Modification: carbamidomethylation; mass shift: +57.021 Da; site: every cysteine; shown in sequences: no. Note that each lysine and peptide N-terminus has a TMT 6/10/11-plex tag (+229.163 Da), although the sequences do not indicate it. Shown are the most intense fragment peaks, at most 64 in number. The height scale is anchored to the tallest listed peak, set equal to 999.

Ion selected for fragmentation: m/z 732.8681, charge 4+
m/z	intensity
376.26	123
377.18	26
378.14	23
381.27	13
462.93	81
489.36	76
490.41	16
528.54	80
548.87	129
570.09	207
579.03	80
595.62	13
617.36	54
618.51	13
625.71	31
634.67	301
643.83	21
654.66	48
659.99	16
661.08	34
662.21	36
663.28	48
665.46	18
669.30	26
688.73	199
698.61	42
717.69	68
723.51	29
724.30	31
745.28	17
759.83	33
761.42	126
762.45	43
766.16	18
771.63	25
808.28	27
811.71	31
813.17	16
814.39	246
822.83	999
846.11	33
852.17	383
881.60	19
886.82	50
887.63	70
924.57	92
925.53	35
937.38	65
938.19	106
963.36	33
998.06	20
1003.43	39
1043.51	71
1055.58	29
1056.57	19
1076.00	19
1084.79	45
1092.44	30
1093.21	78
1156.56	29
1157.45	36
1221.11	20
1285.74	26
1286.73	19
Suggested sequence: unassigned

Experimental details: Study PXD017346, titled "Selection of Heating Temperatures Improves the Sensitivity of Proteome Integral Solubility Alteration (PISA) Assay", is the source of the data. The sample was taken from Homo sapiens. The proteins underwent trypsin digestion. Fragment spectra were generated by CID and measured on Orbitrap Fusion. The fragment scans are low resolution (about ±0.5 m/z).